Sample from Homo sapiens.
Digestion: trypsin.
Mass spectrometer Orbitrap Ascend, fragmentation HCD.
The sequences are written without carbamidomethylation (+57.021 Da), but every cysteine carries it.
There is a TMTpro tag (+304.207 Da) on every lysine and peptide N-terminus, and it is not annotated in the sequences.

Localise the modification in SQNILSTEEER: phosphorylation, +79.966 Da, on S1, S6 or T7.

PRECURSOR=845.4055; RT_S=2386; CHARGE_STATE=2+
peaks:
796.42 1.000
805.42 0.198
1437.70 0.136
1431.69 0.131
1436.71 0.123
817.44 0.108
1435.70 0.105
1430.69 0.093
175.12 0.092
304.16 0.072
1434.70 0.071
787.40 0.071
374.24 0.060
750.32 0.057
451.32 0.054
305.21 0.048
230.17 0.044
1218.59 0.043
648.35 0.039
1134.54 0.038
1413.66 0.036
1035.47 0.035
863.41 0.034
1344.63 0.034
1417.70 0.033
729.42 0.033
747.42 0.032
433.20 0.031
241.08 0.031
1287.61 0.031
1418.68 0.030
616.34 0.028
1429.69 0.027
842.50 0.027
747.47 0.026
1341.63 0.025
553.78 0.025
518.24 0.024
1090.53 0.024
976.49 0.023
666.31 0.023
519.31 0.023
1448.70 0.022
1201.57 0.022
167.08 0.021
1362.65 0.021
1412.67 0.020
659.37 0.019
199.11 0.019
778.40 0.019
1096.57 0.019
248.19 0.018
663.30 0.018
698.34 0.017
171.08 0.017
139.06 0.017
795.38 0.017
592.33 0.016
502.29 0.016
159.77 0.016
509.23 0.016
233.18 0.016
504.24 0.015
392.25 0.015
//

The site is S1, and the peptide is written S(+79.97)QNILSTEEER. Take y6 at 750.32, y7 at 863.41 and y10 at 1218.59: this evidence fits S1 and not S6. When tested against y6 at 750.32, y7 at 863.41 and y10 at 1218.59, the placement at S1 holds and the placement at T7 does not.

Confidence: 99%
What each peak is: parent-98^2+ at 796.42 | y1 at 175.12 | y2 at 304.16 | y6 at 750.32 | intact tag at 305.21 | y10 at 1218.59 | y7 at 863.41 | b10-98 at 1417.70 | b4-98 at 729.42 | y3 at 433.20 | b3-98 at 616.34 | b5-98 at 842.50 | y9 at 1090.53 | y8 at 976.49 | y10-17 at 1201.57 | y5 at 663.30 | b2-98 at 502.29